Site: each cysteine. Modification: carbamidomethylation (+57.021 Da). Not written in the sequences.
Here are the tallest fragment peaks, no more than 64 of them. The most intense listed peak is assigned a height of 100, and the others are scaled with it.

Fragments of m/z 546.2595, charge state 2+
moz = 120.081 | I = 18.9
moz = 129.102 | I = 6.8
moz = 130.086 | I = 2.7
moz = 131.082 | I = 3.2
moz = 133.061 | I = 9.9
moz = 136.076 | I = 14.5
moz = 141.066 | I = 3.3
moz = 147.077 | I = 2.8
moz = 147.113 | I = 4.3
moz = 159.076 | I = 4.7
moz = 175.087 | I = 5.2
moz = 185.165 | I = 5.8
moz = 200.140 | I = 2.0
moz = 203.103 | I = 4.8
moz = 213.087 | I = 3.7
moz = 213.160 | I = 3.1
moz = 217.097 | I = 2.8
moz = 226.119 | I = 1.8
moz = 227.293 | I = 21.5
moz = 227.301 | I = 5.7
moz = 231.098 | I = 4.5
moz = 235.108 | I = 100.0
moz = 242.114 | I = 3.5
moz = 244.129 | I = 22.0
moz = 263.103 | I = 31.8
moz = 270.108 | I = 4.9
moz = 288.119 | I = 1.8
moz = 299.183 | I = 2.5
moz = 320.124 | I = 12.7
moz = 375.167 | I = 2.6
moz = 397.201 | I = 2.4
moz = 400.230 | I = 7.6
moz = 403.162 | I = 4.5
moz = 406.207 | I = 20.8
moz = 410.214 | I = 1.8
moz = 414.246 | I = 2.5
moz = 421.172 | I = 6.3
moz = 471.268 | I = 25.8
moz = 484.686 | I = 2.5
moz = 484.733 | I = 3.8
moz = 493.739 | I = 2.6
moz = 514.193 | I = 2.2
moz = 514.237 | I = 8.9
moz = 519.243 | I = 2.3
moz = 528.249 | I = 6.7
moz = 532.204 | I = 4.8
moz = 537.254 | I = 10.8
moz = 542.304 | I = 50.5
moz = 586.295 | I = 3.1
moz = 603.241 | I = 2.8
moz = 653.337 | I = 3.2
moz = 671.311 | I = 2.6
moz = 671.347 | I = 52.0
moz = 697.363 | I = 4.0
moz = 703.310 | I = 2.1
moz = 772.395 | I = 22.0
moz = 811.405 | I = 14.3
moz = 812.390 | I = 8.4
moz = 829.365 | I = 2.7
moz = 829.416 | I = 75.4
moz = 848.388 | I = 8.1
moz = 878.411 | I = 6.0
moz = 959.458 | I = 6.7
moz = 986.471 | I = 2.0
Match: DFGTEAARPQ (confidence 0.99)
Mods: none
Formula: C46H70N14O17
Monoisotopic mass: 1090.5043 Da
Bonds covered: 8 of 9
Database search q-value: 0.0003
From protein: Sclerostin (SOST, Q9BQB4)
Protein positions: 181-190
Taxon: Homo sapiens
Observed mass: 1090.504 Da
Order not fixed by the main ion series: D1-F2
Explained peaks: 120.081 -> Imm-F | 131.082 -> internal GT-CO | 141.066 -> internal GT-H2O | 147.077 -> y1+ | 159.076 -> internal GT | 203.103 -> internal TE-CO | 213.087 -> internal TE-H2O | 226.119 -> y2-H2O+ | 231.098 -> internal TE | 235.108 -> a2+ | 244.129 -> y2+ | 263.103 -> b2+ | 270.108 -> internal GTE-H2O | 288.119 -> internal GTE | 299.183 -> internal AAR | 320.124 -> b3+ | 400.230 -> y3+ | 403.162 -> b4-H2O+ | 406.207 -> y8-H2O++ | 421.172 -> b4+ | 471.268 -> y4+ | 532.204 -> b5-H2O+ | 537.254 -> precursor-H2O++ | 542.304 -> y5+ | 603.241 -> b6-H2O+ | 653.337 -> y6-H2O+ | 671.347 -> y6+ | 772.395 -> y7+ | 811.405 -> y8-H2O+ | 812.390 -> y8-NH3+ | 829.416 -> y8+ | 848.388 -> b8+ | 959.458 -> y9-NH3+

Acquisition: Sample from Homo sapiens. The sample was digested using trypsin. Instrument used: Orbitrap Exploris 480. Fragmentation used: HCD.